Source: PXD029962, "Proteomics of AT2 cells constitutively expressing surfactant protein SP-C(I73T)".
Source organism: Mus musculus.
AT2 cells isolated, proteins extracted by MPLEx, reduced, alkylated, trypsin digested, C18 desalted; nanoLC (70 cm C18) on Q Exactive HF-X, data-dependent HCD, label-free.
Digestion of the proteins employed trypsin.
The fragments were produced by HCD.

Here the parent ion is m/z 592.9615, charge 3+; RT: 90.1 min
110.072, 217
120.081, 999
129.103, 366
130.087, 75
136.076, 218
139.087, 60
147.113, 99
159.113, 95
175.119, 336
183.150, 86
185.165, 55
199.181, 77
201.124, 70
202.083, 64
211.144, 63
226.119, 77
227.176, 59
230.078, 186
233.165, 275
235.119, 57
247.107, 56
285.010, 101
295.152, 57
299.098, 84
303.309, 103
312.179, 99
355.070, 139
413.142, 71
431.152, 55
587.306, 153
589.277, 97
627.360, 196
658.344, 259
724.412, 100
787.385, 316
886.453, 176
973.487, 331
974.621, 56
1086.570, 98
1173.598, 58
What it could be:
1) IFNDNSLSVEAFQHR (prob. 99%)
Modified residues: none | Elemental formula: C78H117N23O25 | Calculated mass: 1775.8591 Da | Mass error: +2.0 ppm | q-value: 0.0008 | From protein: Signal transducer and transcription activator 6 (Stat6, P52633) | Taxon: Mus musculus | Neutral mass: 1775.863 Da
Fragment annotation:
- immonium H, 110.07
- immonium F, 120.08
- y1, 175.12
- internal SL, 201.12
- internal NS, 202.08
- internal ND, 230.08
- a2, 233.17
- y2-NH3, 295.15
- y2, 312.18
- internal NDNS, 431.15
- y4, 587.31
- y5, 658.34
- y6, 787.39
- y7, 886.45
- y8, 973.49
- y9, 1086.57
- y10, 1173.60